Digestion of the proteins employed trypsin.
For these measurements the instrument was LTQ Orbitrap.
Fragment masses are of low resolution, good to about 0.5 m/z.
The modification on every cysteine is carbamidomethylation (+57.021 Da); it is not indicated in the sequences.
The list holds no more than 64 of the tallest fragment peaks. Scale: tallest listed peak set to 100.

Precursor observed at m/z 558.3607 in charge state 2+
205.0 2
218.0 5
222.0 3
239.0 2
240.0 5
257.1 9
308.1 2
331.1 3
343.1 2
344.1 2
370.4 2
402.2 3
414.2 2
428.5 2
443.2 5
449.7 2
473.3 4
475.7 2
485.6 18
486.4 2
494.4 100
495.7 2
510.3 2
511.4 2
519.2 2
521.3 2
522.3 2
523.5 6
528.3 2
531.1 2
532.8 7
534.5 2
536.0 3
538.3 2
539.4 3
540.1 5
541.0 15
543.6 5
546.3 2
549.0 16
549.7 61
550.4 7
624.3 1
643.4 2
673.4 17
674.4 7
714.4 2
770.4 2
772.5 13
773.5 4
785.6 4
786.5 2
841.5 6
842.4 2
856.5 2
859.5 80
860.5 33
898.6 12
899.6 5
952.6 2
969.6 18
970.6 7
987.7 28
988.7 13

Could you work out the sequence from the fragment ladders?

The neutral mass calculated from the precursor m/z 558.3607 and charge 2+ is 1114.707 Da.

In the y series, reading runs from the C-terminus and begins at water plus a proton (19.018):
y2 218.0: +199.0 = a gap (could be A + K/Q, in either order)
y3 331.1: +113.1 = L/I
y4 402.2: +71.1 = A
y5 473.3: +71.1 = A
y7 673.4: +200.1 = a gap (could be A + E, or L/I + S, or T + V, in either order)
y8 772.5: +99.1 = V
y9 859.5: +87.0 = S
y10 987.7: +128.2 = K/Q
Step from the final y ion to the whole peptide (MH+): 128.0 = K/Q

Beginning at a proton (1.007), read the b ions from the N-terminus:
b2 257.1: +256.1 = tentatively K/Q + K/Q
b(n) 443.2: +186.1 = a gap (could be W, or A + D, or E + G, or S + V, in either order)
b(n) 643.4: +200.2 = a gap (could be A + E, or L/I + S, or T + V, in either order)
b(n) 714.4: +71.0 = A
b(n) 785.6: +71.2 = A
b(n) 898.6: +113.0 = L/I
b(n) 969.6: +71.0 = A
The gap from the last b ion to the whole peptide (MH+, less water) is 128.1, which corresponds to K/Q

Combined: (K/Q)(K/Q)SV<gap 200.2>AALA(K/Q). These steps give only the mass of each gap. I and L are not distinguished.

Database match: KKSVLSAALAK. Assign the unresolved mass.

LS weighs 200.116, for the gap of 200.2.
Peptide mass: 1114.707 Da (calculated).

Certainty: high
What each peak is: y10^2 = 494.4, y9 = 859.5, parent-18^2 = 549.7, y9 isotope = 860.5, y10 = 987.7, b10^2 or y10-18^2 = 485.6, b10 = 969.6, y7 = 673.4, y10 isotope = 988.7, y8 = 772.5, b9 = 898.6, b2 = 257.1, y7 isotope = 674.4, y9-18 = 841.5, b9 isotope = 899.6, y2 = 218.0, b4 = 443.2, y8 isotope = 773.5, b8 = 785.6, y5 = 473.3, y3 = 331.1, y4 = 402.2, b5-17 = 539.4, b7 = 714.4, b5-18 = 538.3, b6 = 643.4, b8 isotope = 786.5